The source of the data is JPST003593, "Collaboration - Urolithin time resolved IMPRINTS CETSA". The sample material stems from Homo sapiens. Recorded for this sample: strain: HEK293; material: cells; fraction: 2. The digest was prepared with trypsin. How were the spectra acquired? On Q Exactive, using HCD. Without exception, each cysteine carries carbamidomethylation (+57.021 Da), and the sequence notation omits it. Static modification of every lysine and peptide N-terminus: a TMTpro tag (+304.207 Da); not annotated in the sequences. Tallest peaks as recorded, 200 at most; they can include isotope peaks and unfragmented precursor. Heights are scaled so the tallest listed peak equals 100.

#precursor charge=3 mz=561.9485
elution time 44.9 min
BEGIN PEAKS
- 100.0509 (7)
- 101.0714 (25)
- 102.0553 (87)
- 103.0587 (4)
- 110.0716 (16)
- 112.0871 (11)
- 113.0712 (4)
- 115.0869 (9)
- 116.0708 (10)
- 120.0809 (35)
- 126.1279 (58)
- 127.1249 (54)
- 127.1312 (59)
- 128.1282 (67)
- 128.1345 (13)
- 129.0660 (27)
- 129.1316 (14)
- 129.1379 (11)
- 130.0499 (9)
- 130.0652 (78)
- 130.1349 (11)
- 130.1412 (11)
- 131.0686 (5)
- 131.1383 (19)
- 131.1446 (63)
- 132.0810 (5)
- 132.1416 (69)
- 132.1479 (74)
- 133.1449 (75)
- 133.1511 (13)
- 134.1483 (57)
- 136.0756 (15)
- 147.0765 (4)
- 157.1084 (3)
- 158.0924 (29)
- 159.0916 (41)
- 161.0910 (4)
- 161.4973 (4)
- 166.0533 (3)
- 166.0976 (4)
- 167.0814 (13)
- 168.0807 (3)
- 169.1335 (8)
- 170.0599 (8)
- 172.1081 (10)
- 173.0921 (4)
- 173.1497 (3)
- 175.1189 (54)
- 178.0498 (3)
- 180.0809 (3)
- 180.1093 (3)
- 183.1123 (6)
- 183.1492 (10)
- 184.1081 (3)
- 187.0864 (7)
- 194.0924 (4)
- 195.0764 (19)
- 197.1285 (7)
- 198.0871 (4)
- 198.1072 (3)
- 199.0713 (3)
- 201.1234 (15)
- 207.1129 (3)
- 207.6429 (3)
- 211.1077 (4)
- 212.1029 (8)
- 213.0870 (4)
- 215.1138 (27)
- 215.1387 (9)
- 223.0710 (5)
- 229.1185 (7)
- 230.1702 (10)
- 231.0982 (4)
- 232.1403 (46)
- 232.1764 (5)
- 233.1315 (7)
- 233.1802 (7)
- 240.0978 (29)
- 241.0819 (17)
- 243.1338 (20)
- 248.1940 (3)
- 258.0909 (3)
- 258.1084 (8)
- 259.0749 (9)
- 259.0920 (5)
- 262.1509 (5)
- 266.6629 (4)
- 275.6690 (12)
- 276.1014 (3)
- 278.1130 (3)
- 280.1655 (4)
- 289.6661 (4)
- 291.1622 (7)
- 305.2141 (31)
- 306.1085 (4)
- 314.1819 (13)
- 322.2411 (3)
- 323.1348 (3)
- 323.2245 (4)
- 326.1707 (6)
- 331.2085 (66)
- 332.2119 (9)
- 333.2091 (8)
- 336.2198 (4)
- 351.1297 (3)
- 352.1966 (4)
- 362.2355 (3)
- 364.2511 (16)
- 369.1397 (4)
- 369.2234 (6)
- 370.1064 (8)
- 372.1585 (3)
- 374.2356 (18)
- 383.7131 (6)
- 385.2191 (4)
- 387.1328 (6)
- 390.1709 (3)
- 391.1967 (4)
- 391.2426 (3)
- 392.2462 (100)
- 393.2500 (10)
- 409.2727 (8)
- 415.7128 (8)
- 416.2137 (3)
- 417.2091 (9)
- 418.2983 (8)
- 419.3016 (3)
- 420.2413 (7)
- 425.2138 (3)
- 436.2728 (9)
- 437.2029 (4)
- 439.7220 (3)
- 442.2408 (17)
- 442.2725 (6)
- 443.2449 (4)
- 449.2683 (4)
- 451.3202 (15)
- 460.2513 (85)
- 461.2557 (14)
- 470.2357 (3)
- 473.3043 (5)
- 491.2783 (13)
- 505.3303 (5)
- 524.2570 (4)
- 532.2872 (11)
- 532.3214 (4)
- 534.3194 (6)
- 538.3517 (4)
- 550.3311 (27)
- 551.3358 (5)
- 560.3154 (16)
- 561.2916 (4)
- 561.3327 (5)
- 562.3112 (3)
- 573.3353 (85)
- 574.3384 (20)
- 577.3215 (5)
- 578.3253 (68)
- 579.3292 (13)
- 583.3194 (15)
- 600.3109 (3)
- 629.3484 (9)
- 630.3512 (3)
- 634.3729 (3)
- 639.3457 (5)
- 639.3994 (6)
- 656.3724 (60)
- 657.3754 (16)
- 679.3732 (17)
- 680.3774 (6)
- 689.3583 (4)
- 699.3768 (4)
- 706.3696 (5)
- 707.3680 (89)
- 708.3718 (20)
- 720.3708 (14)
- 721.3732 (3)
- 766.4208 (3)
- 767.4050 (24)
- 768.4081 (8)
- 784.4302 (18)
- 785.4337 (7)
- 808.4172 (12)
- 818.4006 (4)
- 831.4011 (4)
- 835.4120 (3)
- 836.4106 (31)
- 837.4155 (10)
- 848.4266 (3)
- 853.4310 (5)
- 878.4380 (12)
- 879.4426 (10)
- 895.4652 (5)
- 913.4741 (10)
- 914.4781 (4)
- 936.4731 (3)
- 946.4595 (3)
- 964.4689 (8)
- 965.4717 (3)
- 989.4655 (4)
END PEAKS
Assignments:
* 101.0714 = imm(Q)
* 102.0553 = imm(E)
* 103.0587 = imm(E) isotope
* 112.0871 = imm(R-NH3)
* 126.1279 = reporter
* 127.1249 = reporter
* 127.1312 = reporter
* 128.1282 = reporter
* 128.1345 = reporter
* 129.1316 = reporter
* 129.1379 = reporter
* 130.1349 = reporter
* 130.1412 = reporter
* 131.1383 = reporter
* 131.1446 = reporter
* 132.1416 = reporter
* 132.1479 = reporter
* 133.1449 = reporter
* 133.1511 = reporter
* 134.1483 = reporter
* 157.1084 = y1-H2O
* 158.0924 = y1-NH3
* 159.0916 = imm(W)
* 175.1189 = y1
* 201.1234 = int. EV-CO
* 211.1077 = int. EV-H2O
* 215.1138 = y2-NH3
* 215.1387 = int. IE-CO
* 229.1185 = int. EV
* 231.0982 = int. EE-CO
* 232.1403 = y2
* 240.0978 = int. EQ-H2O
* 241.0819 = int. EE-H2O
* 243.1338 = int. IE
* 258.1084 = int. EQ
* 259.0920 = int. EE
* 276.1014 = int. QM(+15.99)
* 305.2141 = tag ion
* 314.1819 = y3-NH3
* 331.2085 = y3
* 332.2119 = y3 isotope
* 364.2511 = a1
* 372.1585 = int. M(+15.99)IE-H2O
* 390.1709 = int. M(+15.99)IE
* 392.2462 = b1
* 393.2500 = b1 isotope
* 415.7128 = y7-H2O^2+
* 416.2137 = y7-H2O^2+ isotope
* 442.2408 = y4-H2O
* 443.2449 = y4-H2O isotope
* 460.2513 = y4
* 461.2557 = y4 isotope
* 550.3311 = a2
* 551.3358 = a2 isotope
* 560.3154 = b2-H2O
* 573.3353 = y5
* 574.3384 = y5 isotope
* 578.3253 = b2
* 579.3292 = b2 isotope
* 656.3724 = y6-CH4SO
* 657.3754 = y6-CH4SO isotope
* 679.3732 = a3
* 680.3774 = a3 isotope
* 689.3583 = b3-H2O
* 707.3680 = b3
* 708.3718 = b3 isotope
* 720.3708 = y6
* 721.3732 = y6 isotope
* 784.4302 = y7-CH4SO
* 785.4337 = y7-CH4SO isotope
* 808.4172 = a4
* 818.4006 = b4-H2O
* 831.4011 = y7-NH3
* 836.4106 = b4
* 837.4155 = b4 isotope
* 848.4266 = y7
* 913.4741 = y8-CH4SO
* 914.4781 = y8-CH4SO isotope
* 936.4731 = a5
* 946.4595 = b5-H2O
* 964.4689 = b5
* 965.4717 = b5 isotope
Candidates, best first:
1. SWEEQM(+15.99)IEVGR (firm)
Modified residues: oxidation on M6
Monoisotopic mass: 1682.8259 Da
Mass error: -1.3 ppm
Explained intensity: 71%
Bond coverage: 10 of 10
Protein match: Transcription factor A, mitochondrial (TFAM, Q00059)